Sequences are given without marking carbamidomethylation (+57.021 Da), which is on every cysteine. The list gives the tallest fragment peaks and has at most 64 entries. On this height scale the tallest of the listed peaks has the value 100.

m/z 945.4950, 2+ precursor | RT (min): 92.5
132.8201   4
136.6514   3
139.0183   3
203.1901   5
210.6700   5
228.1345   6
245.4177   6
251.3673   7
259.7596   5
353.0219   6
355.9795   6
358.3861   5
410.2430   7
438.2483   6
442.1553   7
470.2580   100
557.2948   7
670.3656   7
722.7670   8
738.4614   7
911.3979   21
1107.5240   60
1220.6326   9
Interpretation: ISLNLELPVPDNDPPEK
Certainty: fairly confident
PTMs: none
Molecular formula: C84H136N20O29
Backbone bonds with an ion: 4 of 16
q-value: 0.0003
Measured neutral mass: 1888.975 Da
Fragment assignments:
228.1345 → internal-LN
410.2430 → b4-H2O
442.1553 → internal-PDND
470.2580 → y4
670.3656 → b6
911.3979 → y8
1107.5240 → y10
1220.6326 → y11

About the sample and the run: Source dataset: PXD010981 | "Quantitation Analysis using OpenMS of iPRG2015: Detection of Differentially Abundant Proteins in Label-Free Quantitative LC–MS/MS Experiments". The sample was sourced from Saccharomyces cerevisiae. The sample: strain: S288c (ATCC 204508); material: tryptic digest of whole cells with spiked-in protein digests; spike-in mixture: sample 1. For digestion, trypsin was used. Instrument = Q Exactive; fragmentation = HCD.